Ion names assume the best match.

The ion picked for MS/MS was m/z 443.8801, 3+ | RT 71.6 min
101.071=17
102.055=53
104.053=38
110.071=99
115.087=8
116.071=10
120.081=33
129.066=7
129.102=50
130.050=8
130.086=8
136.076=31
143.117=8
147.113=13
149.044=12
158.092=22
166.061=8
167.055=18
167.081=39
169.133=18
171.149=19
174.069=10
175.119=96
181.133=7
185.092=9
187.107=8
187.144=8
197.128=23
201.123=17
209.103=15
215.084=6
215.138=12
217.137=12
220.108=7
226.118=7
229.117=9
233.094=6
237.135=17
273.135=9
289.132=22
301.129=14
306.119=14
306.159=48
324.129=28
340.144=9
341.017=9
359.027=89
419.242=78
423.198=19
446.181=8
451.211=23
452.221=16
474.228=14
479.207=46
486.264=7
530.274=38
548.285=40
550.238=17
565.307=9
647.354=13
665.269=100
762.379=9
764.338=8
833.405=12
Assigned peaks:
mz,ion
102.055,a1
104.053,Imm-M
110.071,Imm-H
158.092,y1-NH3
175.119,y1
201.123,int. VE-CO
209.103,int. HA
229.117,int. VE
233.094,a2
237.135,int. VH
289.132,y2-NH3
306.159,y2
324.129,int. HAD
419.242,y3
423.198,int. VHAD
479.207,b4-H2O
530.274,y4-H2O
548.285,y4
550.238,b5-H2O
647.354,y5
665.269,b6-H2O
762.379,y6
764.338,b7-H2O
Sequence: EMVHADVELMR
Probability correct: 0.99
Next best: -
Formula: C55H92N16O18S2 | Matched intensity: 56% | Backbone bonds with an ion: 6 of 10 | Taxon: Homo sapiens | Measured neutral mass: 1328.618 Da | Order taken from the database: E1-A5

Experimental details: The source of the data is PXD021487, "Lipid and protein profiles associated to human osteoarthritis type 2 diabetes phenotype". Material from Homo sapiens was analysed. Sample details: material: cartilage tissue; clinical group: osteoarthritis; extract: tryptic peptide digest. Protease: trypsin. The instrument in this experiment was Q Exactive; ions were fragmented by HCD.